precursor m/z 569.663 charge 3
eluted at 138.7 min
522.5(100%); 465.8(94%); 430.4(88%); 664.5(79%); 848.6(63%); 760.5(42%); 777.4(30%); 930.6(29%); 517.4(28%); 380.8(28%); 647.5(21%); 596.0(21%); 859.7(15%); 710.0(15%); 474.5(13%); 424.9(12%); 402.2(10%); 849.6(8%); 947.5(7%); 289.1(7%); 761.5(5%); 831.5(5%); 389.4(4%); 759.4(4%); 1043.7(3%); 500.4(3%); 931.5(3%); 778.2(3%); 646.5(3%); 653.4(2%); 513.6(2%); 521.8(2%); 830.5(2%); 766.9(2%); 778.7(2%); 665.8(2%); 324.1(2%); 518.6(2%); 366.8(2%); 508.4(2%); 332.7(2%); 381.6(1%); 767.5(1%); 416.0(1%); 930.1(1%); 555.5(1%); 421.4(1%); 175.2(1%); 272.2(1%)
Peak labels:
289.1  y2
389.4  y6 2+
402.2  y3
424.9  y7 2+
430.4  b5 2+
465.8  b6 2+
474.5  y8 2+
500.4  y4-NH3
513.6  b7-H2O 2+
517.4  y4
521.8  y9-H2O 2+
522.5  b7 2+
596.0  b8 2+
646.5  y5-H2O
647.5  b3
653.4  b9 2+
664.5  y5
710.0  b10 2+
759.4  y6-H2O
760.5  b4
761.5  b4 isotope
777.4  y6
848.6  y7
849.6  y7 isotope
859.7  b5
930.6  b6
931.5  b6 isotope
947.5  y8
1043.7  b7
Proposed sequence: [TMTpro]-LDNLVAIFDINR
Estimated confidence: almost certain, 99%
Close rivals: none
Mods: a TMTpro tag on the N-terminus | Share of listed intensity explained: 92% | Observed mass: 1705.967 Da | Order not fixed by the main ion series: L1-N3, N11-R12

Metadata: organism=Mus musculus. Sample details: material: retina; mixed conditions: nine mouse strains at 4, 12 and 18 months, both sexes, plus pooled carrier channel. Protease used: trypsin. Measured on Orbitrap Eclipse (CID). Fragment m/z values are accurate only to about 0.5.